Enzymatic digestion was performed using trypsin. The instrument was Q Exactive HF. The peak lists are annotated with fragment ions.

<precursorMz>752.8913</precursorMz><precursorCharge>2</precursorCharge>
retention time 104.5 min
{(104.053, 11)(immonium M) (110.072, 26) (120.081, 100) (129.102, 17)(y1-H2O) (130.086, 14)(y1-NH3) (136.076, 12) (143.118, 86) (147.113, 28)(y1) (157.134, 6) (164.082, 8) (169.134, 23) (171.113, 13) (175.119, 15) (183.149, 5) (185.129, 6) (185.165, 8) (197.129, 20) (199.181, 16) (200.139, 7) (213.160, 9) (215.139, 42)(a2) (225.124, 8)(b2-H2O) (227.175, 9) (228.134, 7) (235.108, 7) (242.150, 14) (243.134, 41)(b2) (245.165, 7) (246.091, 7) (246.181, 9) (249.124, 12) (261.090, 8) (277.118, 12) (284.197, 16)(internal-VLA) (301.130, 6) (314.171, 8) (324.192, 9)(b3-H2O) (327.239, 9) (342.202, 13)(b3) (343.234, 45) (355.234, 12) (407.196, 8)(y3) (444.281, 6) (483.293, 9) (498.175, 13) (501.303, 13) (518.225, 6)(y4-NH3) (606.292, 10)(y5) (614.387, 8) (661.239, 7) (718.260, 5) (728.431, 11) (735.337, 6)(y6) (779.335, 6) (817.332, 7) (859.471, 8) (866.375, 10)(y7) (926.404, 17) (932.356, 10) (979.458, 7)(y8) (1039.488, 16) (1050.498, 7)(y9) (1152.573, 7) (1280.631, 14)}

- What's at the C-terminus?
  K, that is, lysine.

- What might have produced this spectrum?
  ELVLAIMEAQMEK
Chance of being right: 99%
Could also be: none in contention

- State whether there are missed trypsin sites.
  No, none.

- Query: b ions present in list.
  b2 and b3.

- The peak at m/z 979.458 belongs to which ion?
  m/z 979.458 is labelled y8, which refers to the last 8 residues (IMEAQMEK), charge 1+.

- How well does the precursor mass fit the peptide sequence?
  The expected m/z is 752.8911, making the error +0.2 ppm.